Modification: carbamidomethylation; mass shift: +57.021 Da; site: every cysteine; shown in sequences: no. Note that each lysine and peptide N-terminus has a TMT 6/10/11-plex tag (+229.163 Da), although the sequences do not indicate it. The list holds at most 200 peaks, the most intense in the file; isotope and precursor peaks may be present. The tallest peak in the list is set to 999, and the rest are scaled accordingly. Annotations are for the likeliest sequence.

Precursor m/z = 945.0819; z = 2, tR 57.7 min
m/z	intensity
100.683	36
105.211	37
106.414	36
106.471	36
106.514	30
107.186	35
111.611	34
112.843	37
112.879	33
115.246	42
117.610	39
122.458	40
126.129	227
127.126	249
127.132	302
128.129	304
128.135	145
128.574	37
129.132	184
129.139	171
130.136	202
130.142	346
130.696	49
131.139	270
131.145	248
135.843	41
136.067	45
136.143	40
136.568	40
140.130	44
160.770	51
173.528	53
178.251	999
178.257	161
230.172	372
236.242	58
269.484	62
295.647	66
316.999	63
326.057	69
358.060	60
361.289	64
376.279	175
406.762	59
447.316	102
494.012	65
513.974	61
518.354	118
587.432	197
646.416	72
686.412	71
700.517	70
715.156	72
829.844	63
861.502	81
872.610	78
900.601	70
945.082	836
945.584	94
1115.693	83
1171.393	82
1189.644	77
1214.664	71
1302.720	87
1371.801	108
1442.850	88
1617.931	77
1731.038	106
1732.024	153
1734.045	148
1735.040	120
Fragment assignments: 376.28 -> y1+ +K, 447.32 -> y2+ +A, 518.35 -> y3+ +A, 646.42 -> y4+ +Q, 861.50 -> y6+ +SQ, 1189.64 -> y9+ +AEQ, 1302.72 -> y10+ +L, 587.43 -> b1+ +K, 700.52 -> b2+ +L, 900.60 -> b4+ +AE, 1115.69 -> b6+ +QS, 1371.80 -> b8+ +QQ, 686.41 -> b8++, 1442.85 -> b9+ +A, 872.61 -> a4+, 945.08 -> parent++, 230.17 -> whole tag, 126.13 -> reporter, 127.13 -> reporter, 127.13 -> reporter, 128.13 -> reporter, 128.14 -> reporter, 129.13 -> reporter, 129.14 -> reporter, 130.14 -> reporter, 130.14 -> reporter, 131.14 -> reporter, 131.15 -> reporter, 945.58 -> parent++ isotope
Sequences that fit: {"KLAEQSQQAAK": "high, 99%"}
Molecular formula: C74[13C]12H148N19[15N]3O24
Mass error: +7.5 ppm
Cleavages seen: 9 of 10
Protein match: Methyl-accepting chemotaxis sensory transducer (Dhaf_3774, B8FRN0)
Position in protein: 433-443
Organism: Desulfitobacterium hafniense
Precursor neutral mass: 1888.149 Da
Order not fixed by the main ion series: A3-E4

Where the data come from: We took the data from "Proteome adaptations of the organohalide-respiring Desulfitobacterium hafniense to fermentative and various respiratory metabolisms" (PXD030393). The sample under study is from Desulfitobacterium hafniense DCB-2. Sample conditions: strain: DCB-2; material: cells; extract: OFF-Gel peptide fraction; fraction: 11. Digested with trypsin. Acquired on Orbitrap Fusion Lumos with HCD.